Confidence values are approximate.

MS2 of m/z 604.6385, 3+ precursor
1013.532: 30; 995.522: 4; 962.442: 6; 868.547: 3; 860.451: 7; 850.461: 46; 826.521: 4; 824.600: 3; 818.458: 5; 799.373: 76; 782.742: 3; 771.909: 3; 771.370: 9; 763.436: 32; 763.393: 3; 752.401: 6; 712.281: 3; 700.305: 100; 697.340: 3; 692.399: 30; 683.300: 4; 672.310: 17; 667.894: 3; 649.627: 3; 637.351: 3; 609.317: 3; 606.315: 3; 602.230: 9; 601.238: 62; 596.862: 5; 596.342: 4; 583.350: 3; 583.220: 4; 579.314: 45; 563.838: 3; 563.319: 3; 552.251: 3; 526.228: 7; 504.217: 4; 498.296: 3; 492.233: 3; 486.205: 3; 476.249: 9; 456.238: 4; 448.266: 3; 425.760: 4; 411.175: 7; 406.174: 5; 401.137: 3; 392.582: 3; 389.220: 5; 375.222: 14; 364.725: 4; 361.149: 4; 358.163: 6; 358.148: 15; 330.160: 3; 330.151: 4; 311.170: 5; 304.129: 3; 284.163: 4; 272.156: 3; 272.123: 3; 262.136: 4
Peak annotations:
mz,ion
700.305,b6
799.373,b7
601.238,b5
850.461,y8
579.314,y5
763.436,y7
692.399,y6
1013.532,y9
672.310,a6
358.148,b2
375.222,y3
411.175,b3-18
962.442,b8
389.220,internal-AIGF
583.220,b5-18
262.136,y2
995.522,y9-18
272.123,internal-GDV
330.160,a2
486.205,b4
Peptide call: (cam)-HYAGDVVYSAIGFIDK - toss-up, 60% or H(cam)YAGDVVYSAIGFIDK - long shot, 15% or something else - long shot, 25%
The peaks do not settle the modification site.

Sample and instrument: Source species: Mus musculus. Sample conditions: material: bone marrow myeloma cells; treatment: immunoprecipitation with anti-YBX1 antibody; extract: YBX1 immunoprecipitate, in-gel trypsin digest. Digestion of the proteins employed trypsin. The fragmentation method was CID, and the measurements were made on Q Exactive HF.